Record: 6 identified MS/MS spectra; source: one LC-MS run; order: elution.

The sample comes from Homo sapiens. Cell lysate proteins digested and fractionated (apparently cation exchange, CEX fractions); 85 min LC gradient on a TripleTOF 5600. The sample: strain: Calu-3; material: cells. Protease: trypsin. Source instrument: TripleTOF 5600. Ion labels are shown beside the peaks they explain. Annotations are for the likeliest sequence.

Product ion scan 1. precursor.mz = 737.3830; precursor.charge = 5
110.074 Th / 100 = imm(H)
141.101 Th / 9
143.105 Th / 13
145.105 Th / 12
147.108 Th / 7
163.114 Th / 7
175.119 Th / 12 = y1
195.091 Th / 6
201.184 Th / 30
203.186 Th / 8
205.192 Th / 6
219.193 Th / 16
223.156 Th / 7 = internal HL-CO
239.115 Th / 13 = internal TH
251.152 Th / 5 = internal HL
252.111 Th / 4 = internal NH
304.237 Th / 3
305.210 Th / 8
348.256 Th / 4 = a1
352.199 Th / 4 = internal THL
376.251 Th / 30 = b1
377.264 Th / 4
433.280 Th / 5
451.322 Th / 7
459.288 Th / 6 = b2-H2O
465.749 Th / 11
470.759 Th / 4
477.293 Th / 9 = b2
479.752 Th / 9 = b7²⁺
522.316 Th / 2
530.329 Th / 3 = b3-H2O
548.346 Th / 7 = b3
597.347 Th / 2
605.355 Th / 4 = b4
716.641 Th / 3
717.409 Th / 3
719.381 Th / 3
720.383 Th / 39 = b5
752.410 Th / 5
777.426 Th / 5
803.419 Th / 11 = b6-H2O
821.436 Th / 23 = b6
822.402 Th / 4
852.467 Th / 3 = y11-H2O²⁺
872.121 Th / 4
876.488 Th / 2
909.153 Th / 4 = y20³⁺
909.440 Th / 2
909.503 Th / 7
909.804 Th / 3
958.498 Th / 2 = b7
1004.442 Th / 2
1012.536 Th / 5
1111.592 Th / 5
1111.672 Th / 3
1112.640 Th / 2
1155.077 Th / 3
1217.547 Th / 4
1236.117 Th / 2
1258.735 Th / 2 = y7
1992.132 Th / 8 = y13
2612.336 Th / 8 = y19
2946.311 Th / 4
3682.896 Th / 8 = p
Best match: [iTRAQ8plex]-ATAGDTHLGGEDFDNRLVNHFVEEFK[iTRAQ8plex]R
Conf.: 0.90

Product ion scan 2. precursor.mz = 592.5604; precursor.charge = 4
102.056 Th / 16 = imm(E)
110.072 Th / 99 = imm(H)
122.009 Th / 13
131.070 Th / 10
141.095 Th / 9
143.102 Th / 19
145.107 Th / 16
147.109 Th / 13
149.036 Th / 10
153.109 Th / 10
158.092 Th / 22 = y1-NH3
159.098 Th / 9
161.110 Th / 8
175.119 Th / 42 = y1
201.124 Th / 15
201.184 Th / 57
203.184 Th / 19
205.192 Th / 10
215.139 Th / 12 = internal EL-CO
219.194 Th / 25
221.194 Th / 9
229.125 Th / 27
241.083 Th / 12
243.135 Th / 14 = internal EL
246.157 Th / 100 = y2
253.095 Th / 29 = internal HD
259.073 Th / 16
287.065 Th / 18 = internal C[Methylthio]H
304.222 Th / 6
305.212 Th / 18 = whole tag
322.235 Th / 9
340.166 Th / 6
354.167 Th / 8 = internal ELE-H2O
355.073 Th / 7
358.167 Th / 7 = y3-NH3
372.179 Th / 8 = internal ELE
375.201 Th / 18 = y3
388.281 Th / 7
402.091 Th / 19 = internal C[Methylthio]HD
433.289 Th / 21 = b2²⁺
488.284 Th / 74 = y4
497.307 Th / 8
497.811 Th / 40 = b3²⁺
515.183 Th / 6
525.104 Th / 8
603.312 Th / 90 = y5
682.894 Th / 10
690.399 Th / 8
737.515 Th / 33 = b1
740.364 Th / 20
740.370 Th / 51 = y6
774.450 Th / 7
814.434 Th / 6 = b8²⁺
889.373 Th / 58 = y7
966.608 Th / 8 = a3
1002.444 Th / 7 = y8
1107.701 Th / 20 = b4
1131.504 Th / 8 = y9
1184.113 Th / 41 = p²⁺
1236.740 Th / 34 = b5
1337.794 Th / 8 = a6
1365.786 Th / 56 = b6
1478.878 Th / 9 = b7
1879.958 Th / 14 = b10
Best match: [iTRAQ8plex]-K[iTRAQ8plex]QELEEIC[Methylthio]HDLEAR
Conf.: 0.99

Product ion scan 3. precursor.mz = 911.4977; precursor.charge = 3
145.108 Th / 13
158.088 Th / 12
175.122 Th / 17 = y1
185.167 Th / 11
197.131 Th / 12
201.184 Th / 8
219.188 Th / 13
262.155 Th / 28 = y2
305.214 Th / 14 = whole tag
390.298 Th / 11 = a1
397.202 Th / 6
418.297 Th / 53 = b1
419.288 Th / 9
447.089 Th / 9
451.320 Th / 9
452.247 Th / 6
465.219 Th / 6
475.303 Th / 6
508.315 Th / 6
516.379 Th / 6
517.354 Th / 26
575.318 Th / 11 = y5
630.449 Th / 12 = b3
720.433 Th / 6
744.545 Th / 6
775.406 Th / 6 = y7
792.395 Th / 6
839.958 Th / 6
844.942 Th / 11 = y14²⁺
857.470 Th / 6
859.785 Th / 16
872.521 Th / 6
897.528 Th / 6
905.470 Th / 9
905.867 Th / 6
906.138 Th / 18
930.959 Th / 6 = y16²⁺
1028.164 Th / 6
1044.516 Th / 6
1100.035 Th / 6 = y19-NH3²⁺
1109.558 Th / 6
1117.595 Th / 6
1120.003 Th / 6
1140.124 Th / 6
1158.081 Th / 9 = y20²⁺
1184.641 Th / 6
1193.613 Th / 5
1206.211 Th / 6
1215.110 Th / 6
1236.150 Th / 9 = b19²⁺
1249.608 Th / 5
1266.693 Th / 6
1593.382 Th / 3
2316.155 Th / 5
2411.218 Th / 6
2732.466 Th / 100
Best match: [iTRAQ8plex]-LVIIEGDLERTEERAELAESR
Conf.: 0.90

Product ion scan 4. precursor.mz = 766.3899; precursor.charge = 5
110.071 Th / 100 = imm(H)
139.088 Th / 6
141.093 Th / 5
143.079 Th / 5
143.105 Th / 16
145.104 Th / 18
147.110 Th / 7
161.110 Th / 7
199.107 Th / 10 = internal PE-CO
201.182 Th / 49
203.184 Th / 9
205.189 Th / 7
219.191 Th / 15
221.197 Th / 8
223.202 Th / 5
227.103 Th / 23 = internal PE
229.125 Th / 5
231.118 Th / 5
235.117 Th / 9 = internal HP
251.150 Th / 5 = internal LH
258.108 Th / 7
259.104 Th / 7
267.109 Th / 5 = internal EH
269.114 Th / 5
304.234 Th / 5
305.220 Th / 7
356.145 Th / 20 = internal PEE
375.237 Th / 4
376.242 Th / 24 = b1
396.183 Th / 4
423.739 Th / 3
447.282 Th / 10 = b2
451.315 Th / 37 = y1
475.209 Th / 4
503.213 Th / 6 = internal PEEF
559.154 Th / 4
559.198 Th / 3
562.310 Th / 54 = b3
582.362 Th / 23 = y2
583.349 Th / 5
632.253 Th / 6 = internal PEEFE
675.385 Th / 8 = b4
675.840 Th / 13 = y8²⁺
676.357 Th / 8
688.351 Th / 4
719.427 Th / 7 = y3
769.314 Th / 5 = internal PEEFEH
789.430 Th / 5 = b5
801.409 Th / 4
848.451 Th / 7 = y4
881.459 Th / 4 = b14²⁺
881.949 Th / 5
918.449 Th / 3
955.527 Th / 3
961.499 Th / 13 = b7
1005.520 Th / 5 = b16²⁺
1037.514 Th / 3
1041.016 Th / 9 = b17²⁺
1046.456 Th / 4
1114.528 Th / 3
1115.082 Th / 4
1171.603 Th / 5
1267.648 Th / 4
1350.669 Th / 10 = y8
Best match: [iTRAQ8plex]-AADLNGDLTATREEFTAFLHPEEFEHMK[iTRAQ8plex]
Conf.: 0.99

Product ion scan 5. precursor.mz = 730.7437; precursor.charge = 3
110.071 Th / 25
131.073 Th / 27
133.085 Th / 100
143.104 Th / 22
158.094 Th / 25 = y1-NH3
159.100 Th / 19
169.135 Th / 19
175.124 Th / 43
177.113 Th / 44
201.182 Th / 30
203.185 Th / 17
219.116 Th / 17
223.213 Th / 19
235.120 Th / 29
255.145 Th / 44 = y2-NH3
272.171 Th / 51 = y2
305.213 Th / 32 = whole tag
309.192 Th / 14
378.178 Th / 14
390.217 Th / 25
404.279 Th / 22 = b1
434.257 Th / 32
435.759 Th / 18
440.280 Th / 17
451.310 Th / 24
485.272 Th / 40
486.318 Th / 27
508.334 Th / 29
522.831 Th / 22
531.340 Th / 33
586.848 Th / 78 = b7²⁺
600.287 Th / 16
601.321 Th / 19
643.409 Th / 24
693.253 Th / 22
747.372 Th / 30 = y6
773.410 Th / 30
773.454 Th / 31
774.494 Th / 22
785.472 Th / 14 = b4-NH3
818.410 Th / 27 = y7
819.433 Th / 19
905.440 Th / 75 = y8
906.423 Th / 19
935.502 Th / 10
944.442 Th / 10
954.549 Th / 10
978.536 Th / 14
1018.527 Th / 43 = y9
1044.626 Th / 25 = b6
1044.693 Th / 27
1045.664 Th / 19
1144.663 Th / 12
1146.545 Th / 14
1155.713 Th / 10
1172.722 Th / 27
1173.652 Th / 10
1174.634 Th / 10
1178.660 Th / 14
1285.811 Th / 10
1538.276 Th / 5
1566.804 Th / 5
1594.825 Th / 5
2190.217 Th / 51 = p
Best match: [iTRAQ8plex]-VRELLEQISAFDNVPR
Conf.: 0.90

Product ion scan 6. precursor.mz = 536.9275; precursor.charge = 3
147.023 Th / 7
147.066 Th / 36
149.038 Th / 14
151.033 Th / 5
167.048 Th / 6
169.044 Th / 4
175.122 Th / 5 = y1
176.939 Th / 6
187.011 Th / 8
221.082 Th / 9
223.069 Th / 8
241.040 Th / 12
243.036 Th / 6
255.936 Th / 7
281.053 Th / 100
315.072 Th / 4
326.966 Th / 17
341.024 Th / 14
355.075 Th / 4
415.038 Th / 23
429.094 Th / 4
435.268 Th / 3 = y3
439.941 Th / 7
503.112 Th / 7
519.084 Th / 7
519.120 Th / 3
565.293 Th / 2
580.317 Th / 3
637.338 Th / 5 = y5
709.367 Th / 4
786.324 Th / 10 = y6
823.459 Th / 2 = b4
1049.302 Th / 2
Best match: [iTRAQ8plex]-FEELC[Methylthio]SDLFR
Conf.: 0.90